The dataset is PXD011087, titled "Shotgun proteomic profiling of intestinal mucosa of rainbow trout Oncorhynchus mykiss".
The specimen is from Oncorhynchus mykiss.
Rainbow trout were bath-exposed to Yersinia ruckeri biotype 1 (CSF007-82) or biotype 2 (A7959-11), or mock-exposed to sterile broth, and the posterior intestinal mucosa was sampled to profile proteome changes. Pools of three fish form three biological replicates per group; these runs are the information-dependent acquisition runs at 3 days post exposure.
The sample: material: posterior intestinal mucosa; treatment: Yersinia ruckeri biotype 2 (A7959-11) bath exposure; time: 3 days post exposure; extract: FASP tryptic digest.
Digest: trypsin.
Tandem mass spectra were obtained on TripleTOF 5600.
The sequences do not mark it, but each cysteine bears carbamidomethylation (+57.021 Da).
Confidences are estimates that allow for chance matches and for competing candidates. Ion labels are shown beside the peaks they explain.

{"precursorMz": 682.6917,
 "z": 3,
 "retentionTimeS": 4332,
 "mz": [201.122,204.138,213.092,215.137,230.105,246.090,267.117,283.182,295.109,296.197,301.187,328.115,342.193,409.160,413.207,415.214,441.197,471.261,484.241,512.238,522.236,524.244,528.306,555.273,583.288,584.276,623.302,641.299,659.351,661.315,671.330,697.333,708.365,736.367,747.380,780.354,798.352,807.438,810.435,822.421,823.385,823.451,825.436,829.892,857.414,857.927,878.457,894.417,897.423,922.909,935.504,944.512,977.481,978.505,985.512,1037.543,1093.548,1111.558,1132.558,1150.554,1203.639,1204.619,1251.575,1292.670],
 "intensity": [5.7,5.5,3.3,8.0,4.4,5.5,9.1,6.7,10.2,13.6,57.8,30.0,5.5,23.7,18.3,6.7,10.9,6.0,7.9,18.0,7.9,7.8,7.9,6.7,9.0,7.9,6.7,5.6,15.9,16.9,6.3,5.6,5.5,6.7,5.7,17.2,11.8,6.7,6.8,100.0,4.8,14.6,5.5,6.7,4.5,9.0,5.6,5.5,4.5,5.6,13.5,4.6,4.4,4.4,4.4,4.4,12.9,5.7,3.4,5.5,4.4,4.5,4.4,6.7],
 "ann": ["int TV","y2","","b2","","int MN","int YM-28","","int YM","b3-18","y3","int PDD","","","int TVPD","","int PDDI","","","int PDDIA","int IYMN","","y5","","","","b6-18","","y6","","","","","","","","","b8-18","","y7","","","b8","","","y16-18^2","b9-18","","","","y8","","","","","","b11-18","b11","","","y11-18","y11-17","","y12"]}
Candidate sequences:
* LTVPDDIAANTIYMNLPGK (0.99)
Modifications: none | Molecular formula: C91H148N22O29S | Precursor mass error: +1.4 ppm | Explained intensity: 60% | Backbone bonds with an ion: 9 of 18 | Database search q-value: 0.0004 | From protein: Dimethylarginine dimethylaminohydrolase 1 (ddah1, A0A8C7LYV2) | Position in protein: 209-227 | Neutral mass: 2045.053 Da